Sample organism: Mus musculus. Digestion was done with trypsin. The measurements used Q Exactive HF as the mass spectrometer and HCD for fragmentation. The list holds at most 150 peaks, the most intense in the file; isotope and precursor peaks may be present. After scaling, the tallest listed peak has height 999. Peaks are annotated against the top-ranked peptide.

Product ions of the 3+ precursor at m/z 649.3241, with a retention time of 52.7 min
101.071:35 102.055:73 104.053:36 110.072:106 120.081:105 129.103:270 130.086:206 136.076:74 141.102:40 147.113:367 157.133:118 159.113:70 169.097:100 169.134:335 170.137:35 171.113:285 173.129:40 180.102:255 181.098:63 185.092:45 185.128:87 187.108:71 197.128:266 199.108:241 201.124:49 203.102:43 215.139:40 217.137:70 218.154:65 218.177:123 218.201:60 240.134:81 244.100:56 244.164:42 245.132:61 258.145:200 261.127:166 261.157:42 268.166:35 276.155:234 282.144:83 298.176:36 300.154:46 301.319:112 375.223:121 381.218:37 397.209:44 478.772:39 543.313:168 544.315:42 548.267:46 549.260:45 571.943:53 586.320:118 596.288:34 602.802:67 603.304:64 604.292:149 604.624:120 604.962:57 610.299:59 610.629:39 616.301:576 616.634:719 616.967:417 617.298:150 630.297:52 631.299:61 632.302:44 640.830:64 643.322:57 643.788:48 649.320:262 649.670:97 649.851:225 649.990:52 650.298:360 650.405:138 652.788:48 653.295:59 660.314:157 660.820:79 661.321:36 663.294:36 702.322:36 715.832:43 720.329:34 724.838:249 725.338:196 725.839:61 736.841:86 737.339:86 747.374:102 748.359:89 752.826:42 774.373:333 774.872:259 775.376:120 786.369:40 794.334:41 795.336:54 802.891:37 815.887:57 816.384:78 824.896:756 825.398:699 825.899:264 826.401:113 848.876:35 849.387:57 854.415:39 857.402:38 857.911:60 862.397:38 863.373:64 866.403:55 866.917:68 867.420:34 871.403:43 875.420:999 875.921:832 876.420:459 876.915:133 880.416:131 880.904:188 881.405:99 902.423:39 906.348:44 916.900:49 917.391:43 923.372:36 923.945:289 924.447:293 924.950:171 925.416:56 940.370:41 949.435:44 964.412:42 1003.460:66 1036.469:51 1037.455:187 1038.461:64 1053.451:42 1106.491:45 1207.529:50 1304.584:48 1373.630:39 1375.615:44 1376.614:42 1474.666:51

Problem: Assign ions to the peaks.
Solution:
- immonium E, 102.06
- y1-H2O, 129.10
- y1-NH3, 130.09
- internal PA-CO, 141.10
- y1, 147.11
- internal VS-CO, 159.11
- internal PA, 169.10
- a2, 169.13
- a2 13C, 170.14
- internal AV, 171.11
- internal TV-CO, 173.13
- internal PT-H2O, 181.10
- internal TT-H2O, 185.09
- internal VS, 187.11
- b2, 197.13
- internal PT, 199.11
- internal TV, 201.12
- internal TT, 203.10
- y2-H2O, 258.15
- internal PAV, 268.17
- y2, 276.16
- internal PTT-H2O, 282.14
- b3, 298.18
- internal PTT, 300.15
- y3, 375.22
- b4-H2O, 381.22
- internal PAVE, 397.21
- y5, 543.31
- y5 13C, 544.32
- y11++, 602.80
- y11++ 13C, 603.30
- y17+++, 616.30
- y17+++ 13C, 616.63
- y17+++ 13C2, 616.97
- y17+++ 13C3, 617.30
- prec-H2O+++, 643.32
- prec+++, 649.32
- y12++, 660.31
- y12++ 13C, 660.82
- y12++ 13C2, 661.32
- b13++, 702.32
- y13-H2O++, 715.83
- y13++, 724.84
- y13++ 13C, 725.34
- y13++ 13C2, 725.84
- y7, 747.37
- y14++, 774.37
- y14++ 13C, 774.87
- y14++ 13C2, 775.38
- b15++, 786.37
- y15-H2O++, 815.89
- y15-NH3++, 816.38
- y15++, 824.90
- y15++ 13C, 825.40
- y15++ 13C2, 825.90
- y15++ 13C3, 826.40
- y8, 862.40
- y16++, 875.42
- y16++ 13C, 875.92
- y16++ 13C2, 876.42
- y16++ 13C3, 876.92
- y17++, 923.95
- y17++ 13C, 924.45
- y17++ 13C2, 924.95
- y9, 949.44

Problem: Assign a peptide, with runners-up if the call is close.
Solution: VPTTVEDRVSDCTPAVEK
Estimated confidence: high